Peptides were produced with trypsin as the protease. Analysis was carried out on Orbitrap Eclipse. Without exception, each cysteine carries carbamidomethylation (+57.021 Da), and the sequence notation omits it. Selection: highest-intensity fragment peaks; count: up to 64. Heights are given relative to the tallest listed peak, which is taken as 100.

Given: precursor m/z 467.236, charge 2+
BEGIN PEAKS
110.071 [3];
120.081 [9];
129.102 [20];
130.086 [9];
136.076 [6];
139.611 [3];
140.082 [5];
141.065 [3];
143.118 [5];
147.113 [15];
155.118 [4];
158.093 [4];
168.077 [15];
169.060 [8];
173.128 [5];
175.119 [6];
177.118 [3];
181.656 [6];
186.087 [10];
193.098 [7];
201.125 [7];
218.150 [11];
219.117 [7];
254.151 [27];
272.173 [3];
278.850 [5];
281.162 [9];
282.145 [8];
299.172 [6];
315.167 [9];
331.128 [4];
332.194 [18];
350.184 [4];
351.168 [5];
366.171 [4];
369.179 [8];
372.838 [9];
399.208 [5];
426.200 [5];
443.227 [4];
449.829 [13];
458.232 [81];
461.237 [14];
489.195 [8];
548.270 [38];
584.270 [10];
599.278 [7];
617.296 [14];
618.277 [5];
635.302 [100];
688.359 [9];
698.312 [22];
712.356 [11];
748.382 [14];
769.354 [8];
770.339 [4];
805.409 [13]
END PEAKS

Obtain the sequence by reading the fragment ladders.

The precursor's neutral mass is 932.457 Da, given m/z 467.236 and charge 2+.

y ladder as read from the C-terminus, with water plus a proton (19.018) as the base:
y1 147.113: +128.095 = K
y2 218.150: +71.037 = A
y3 332.194: +114.044 = N
y4 461.237: +129.043 = E
y5 548.270: +87.033 = S
y6 635.302: +87.032 = S
y7 748.382: +113.080 = L/I
y8 805.409: +57.027 = G
Mass difference, last y ion to MH+: 128.06 = Q

b series, N-terminal end first, starting from the mass of a proton (1.007):
b2 186.087: +185.080 = a mass that would fit A + N, or G + Q
b3 299.172: +113.085 = L/I

Assigned peptide QGISSENAK, theoretical mass 932.456 Da. The masses do not tell L from I, so that choice is not read from the ladders.

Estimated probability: 99%
Ion assignments: 635.30 y6; 458.23 precursor-H2O²⁺; 548.27 y5; 698.31 b7-H2O; 129.10 y1-H2O; 332.19 y3; 168.08 b2-H2O; 147.11 y1; 617.30 y6-H2O; 748.38 y7; 461.24 y4; 805.41 y8; 218.15 y2; 186.09 b2; 584.27 b6-H2O; 130.09 y1-NH3; 281.16 b3-H2O; 315.17 y3-NH3; 769.35 b8-H2O; 169.06 b2-NH3; 282.15 b3-NH3; 369.18 b4-NH3; 201.13 y2-NH3; 299.17 b3; 618.28 y6-NH3; 770.34 b8-NH3; 158.09 a2; 443.23 y4-H2O; 331.13 internal SEN